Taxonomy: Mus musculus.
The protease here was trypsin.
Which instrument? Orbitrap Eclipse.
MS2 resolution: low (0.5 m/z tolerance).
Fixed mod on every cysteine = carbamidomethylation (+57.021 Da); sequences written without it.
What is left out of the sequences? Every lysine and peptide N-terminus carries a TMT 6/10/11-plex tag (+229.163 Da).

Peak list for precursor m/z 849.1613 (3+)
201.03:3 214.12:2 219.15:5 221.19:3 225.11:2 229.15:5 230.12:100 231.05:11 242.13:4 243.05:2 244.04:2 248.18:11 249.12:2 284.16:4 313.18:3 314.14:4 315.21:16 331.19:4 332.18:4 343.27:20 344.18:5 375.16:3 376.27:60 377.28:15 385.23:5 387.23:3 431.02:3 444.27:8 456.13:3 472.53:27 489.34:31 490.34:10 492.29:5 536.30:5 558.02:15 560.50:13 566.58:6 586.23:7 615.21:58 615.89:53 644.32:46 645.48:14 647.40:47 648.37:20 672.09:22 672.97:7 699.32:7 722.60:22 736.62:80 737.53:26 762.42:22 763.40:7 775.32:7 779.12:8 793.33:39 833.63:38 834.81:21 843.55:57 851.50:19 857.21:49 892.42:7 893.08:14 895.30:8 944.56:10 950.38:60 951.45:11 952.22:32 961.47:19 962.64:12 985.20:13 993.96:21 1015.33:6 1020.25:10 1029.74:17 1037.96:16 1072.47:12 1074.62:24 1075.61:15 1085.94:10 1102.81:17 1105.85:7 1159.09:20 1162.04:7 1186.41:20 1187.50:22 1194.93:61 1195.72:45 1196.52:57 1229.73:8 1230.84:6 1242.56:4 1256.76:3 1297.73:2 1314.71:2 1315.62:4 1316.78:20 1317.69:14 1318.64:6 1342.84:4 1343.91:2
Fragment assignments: 376.27 = y1 +K | 489.34 = y2 +I | 560.50 = y3 +A | 647.40 = y4 +S | 762.42 = y5 +D | 833.63 = y6 +A | 961.47 = y7 +Q | 1074.62 = y8 +L | 1316.78 = y10 +LE | 895.30 = y12²⁺ +KD | 1037.96 = y15²⁺ +GDL | 343.27 = b1 +L | 644.32 = b4 +EGD | 558.02 = b6²⁺ +LK | 1229.73 = b7 +D | 615.21 = b7²⁺ | 1342.84 = b8 +L | 672.09 = b8²⁺ | 736.62 = b9²⁺ +E | 793.33 = b10²⁺ +L | 857.21 = b11²⁺ +Q | 892.42 = b12²⁺ +A | 950.38 = b13²⁺ +D | 993.96 = b14²⁺ +S | 1085.94 = b16²⁺ +AI | 944.56 = y7-NH3 | 1020.25 = b15-H2O²⁺ | 315.21 = a1 | 444.27 = a2 | 377.28 = y1+i | 490.34 = y2+i | 645.48 = b4+i | 648.37 = y4+i | 763.40 = y5+i | 834.81 = y6+i | 962.64 = y7+i | 1075.61 = y8+i | 1230.84 = b7+i | 1317.69 = y10+i | 1343.91 = b8+i
Top candidate: LEGDLKDLELQADSAIK (high)
Monoisotopic mass: 2544.4619 Da
Intensity explained: 53%
Backbone bonds with an ion: 15 of 16
Protein: Myosin-11 (Myh11, O08638)
Residues: 1622-1638
Neutral mass: 2544.462 Da
Residues the ladder does not order: G3-D4